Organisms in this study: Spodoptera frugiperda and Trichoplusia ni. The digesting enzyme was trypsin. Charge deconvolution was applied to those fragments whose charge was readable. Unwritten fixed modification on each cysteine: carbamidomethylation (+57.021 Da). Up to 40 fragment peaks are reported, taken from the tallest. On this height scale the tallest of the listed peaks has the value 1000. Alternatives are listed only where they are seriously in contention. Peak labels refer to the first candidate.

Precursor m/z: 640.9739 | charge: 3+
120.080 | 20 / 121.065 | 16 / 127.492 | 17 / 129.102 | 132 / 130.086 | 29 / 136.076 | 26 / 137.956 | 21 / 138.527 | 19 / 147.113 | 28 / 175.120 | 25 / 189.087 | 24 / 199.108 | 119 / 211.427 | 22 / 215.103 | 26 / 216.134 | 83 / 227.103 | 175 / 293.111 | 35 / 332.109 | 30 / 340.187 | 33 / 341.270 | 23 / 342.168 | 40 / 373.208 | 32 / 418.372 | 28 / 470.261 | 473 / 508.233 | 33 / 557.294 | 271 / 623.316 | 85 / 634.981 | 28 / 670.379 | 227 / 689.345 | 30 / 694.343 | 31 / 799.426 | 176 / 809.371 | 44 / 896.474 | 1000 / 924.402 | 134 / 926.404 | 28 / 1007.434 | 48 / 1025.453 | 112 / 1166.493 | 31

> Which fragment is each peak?
- y1-H2O, 129.102
- y1-NH3, 130.086
- imm. Y, 136.076
- y1, 147.113
- b2-NH3, 199.108
- int(VD), 215.103
- b2, 216.134
- int(PE), 227.103
- int(DDT), 332.109
- int(PEI), 340.187
- y3, 373.208
- y4, 470.261
- b4, 508.233
- y5, 557.294
- prec-H2O^3, 634.981
- y6, 670.379
- b6, 694.343
- y7, 799.426
- b7, 809.371
- y8, 896.474
- b8, 924.402
- b9-H2O, 1007.434
- b9, 1025.453

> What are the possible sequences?
SKYESVDDTPEISPPEK, firm

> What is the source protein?
Unconventional prefoldin RPB5 interactor 1 (LOC113496664, A0A7E5VTT4, Trichoplusia ni), residues 394 to 410.

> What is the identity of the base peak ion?
The annotation at m/z 896.474 is y8, which stands for the last 8 residues (PEISPPEK), charge 1+.

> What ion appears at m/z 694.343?
At m/z 694.343: b6, corresponding to the first 6 residues (SKYESV), charge 1+.

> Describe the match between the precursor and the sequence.
Since the calculated m/z is 640.9739, the error works out to -0.1 ppm.